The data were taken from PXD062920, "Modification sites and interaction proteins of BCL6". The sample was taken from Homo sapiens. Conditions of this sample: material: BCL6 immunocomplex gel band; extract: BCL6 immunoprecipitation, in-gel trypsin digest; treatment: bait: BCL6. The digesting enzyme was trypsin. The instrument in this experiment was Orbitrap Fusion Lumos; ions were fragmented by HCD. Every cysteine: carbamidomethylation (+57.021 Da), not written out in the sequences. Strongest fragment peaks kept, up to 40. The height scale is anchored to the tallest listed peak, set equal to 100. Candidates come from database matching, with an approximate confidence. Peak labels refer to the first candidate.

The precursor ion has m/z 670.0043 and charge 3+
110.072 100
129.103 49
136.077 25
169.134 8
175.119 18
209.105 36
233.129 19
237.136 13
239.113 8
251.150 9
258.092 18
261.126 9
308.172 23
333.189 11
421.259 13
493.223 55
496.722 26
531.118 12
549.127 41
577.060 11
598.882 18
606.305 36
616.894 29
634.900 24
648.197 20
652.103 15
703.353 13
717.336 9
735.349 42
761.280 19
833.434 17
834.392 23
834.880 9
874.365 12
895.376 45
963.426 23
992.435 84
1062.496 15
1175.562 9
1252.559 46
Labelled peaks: 833.434 y6, 703.353 b7, 834.392 b8, 963.426 b9, 1062.496 b10, 1175.562 b11, 129.103 y1-H2O, 110.072 immonium H, 136.077 immonium Y
Proposed sequence: KGPSFADMEVLYWTHVK
Confidence in the match: 90%
Calculated monoisotopic mass: 2006.9924 Da | Precursor mass error: -0.7 ppm | Matched intensity: 27% | Bond coverage: 5 of 16 | Organism: Homo sapiens | Observed mass: 2006.991 Da